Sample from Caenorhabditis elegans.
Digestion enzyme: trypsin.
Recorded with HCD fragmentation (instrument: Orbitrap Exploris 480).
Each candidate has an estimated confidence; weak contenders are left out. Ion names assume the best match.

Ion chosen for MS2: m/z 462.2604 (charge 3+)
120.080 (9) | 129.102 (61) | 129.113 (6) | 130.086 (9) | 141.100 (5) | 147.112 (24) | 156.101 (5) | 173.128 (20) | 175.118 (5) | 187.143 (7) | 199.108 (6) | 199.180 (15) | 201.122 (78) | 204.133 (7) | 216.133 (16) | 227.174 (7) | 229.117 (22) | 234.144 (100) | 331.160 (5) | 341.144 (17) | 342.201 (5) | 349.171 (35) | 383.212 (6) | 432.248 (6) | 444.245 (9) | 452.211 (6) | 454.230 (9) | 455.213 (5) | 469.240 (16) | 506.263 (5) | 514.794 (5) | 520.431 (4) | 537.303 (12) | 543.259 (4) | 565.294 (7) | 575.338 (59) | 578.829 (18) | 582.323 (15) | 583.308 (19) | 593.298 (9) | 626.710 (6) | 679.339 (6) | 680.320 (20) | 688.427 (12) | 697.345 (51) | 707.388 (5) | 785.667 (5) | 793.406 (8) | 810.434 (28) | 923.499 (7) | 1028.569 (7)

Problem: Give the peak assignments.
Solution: 234.144 -> y2; 201.122 -> a2; 129.102 -> y1-H2O; 575.338 -> y5; 697.345 -> b6; 349.171 -> y3; 810.434 -> b7; 147.112 -> y1; 229.117 -> b2; 680.320 -> b6-NH3; 583.308 -> b5; 578.829 -> y10²⁺; 341.144 -> internal-PEN; 469.240 -> internal-KPEN; 216.133 -> y2-H2O; 199.180 -> internal-LL-CO; 688.427 -> y6; 130.086 -> y1-NH3; 454.230 -> internal-PENL; 444.245 -> y4-H2O; 793.406 -> b7-NH3; 565.294 -> b5-H2O; 1028.569 -> y9; 227.174 -> internal-LL; 679.339 -> b6-H2O; 342.201 -> internal-LLD; 506.263 -> y9-NH3²⁺; 331.160 -> y3-H2O

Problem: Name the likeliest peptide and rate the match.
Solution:
1. DIKPENLLLDSK (high, 99%)

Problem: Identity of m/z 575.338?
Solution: The ion y5 accounts for m/z 575.338: the last 5 residues (LLDSK), charge 1+.

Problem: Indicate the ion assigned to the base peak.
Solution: The identity of the m/z 234.144 peak is y2: the last 2 residues (SK), charge 1+.

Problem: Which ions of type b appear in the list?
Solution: b2, b5, b6 and b7.